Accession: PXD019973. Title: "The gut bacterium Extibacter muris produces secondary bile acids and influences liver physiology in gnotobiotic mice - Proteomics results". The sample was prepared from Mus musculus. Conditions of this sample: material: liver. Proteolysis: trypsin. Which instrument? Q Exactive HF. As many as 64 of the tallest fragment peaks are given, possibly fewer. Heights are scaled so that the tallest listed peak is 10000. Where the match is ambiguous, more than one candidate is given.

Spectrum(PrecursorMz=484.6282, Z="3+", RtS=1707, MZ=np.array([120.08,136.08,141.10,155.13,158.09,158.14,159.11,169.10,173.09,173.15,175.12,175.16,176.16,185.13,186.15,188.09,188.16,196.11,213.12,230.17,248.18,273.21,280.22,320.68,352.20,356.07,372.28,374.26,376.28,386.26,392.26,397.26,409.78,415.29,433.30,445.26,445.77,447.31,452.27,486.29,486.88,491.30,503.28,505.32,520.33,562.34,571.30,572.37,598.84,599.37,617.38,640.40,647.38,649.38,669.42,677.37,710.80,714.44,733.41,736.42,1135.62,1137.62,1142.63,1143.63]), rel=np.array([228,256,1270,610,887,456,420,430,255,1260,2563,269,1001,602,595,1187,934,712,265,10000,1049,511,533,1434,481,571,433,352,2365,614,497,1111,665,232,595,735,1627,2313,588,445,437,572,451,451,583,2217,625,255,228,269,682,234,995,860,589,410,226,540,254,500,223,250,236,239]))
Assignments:
tag ion 230.17
y1 376.28
b4^2 445.77
y2 447.31
b5^2 503.28
y3 562.34
y4 677.37
Sequence: [TMT6plex]-K[TMT6plex]TSN[Deamidated]DAK[TMT6plex] 0.98
Modifications: a TMT 6/10/11-plex tag on the N-terminus, a TMT 6/10/11-plex tag on K1, deamidation on N4 and a TMT 6/10/11-plex tag on K7
Chemical formula: C54[13C]12H113N12[15N]3O20
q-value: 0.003
Protein: Protein disulfide-isomerase A4 (Pdia4, P08003)
Precursor neutral mass: 1450.863 Da
Stretches of unproven order: K1-S3